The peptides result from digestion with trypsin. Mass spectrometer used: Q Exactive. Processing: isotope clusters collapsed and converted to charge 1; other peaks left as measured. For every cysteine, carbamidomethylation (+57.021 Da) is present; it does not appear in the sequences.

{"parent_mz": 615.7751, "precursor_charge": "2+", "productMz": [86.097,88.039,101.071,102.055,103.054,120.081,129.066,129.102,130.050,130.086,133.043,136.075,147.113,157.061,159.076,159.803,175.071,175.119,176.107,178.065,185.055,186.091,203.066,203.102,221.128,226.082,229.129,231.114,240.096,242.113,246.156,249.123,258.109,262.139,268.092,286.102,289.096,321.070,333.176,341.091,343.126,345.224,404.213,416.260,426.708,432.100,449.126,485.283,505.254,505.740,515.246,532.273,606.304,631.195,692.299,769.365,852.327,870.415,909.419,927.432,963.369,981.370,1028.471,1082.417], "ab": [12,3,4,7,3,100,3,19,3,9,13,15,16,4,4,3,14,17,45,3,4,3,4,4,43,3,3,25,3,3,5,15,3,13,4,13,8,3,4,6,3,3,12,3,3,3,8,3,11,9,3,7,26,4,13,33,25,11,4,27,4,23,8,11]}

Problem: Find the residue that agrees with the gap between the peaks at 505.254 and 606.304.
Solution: The difference is 101.050, which corresponds to threonine (T), residue mass 101.048.

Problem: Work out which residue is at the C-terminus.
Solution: Arginine (R).

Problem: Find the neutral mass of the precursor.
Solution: The neutral mass is 1229.536 Da, from (m/z − 1.00728) × 2.

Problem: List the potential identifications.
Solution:
- DSTGTYTCVAR 0.99

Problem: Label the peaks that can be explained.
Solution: 88.039 (a1) | 133.043 (imm C(cam)) | 136.075 (imm Y) | 175.071 (a2) | 175.119 (y1) | 185.055 (b2-H2O) | 203.066 (b2) | 229.129 (y2-NH3) | 246.156 (y2) | 286.102 (b3-H2O) | 343.126 (b4-H2O) | 345.224 (y3) | 426.708 (y7-H2O++) | 505.254 (y4) | 505.740 (y9-H2O++) | 606.304 (y5) | 769.365 (y6) | 870.415 (y7) | 909.419 (y8-H2O) | 927.432 (y8)